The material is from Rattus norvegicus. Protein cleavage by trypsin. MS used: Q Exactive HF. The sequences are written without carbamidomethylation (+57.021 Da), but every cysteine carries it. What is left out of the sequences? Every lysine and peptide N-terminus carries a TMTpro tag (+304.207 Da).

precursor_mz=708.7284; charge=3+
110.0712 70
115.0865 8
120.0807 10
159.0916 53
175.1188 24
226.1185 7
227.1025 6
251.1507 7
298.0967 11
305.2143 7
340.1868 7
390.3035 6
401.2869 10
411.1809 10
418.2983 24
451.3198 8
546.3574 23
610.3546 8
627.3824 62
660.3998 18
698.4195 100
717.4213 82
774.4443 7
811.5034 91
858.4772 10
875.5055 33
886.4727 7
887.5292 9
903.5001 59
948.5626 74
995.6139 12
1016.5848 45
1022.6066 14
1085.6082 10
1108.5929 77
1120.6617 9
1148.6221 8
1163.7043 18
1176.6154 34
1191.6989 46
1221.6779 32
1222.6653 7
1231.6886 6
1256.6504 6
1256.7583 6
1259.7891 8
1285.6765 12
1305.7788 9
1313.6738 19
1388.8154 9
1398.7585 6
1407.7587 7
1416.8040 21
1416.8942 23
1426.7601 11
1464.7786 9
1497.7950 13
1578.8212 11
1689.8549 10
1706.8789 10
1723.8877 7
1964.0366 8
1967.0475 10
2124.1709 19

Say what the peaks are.
y1 +R 175.1188
y3 +II 401.2869
y5 +PE 627.3824
y6 +A 698.4195
y7 +L 811.5034
y8 +H 948.5626
y9 +C 1108.5929
y10 +L 1221.6779
y11 +W 1407.7587
y12 +G 1464.7786
y13 +N 1578.8212
y14 +Q 1706.8789
b1 +I 418.2983
b2 +Q 546.3574
b3 +N 660.3998
b4 +G 717.4213
b5 +W 903.5001
b6 +L 1016.5848
b7 +C 1176.6154
b8 +H 1313.6738
b9 +L 1426.7601
b10 +A 1497.7950
b12 +PE 1723.8877
y5-NH3 610.3546
y14-NH3 1689.8549
b5-NH3 886.4727
a1 390.3035
a5 875.5055
a7 1148.6221
a8 1285.6765
a9 1398.7585
precursor 2124.1709
internal PE 227.1025
internal HL 251.1507
internal CH 298.0967
internal PEI 340.1868
internal LCH 411.1809
imm(H) 110.0712
imm(W) 159.0916
cleaved tag 305.2143

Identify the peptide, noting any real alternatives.
IQNGWLCHLAPEIIR
Confidence in the match: 99%
Also possible: n/a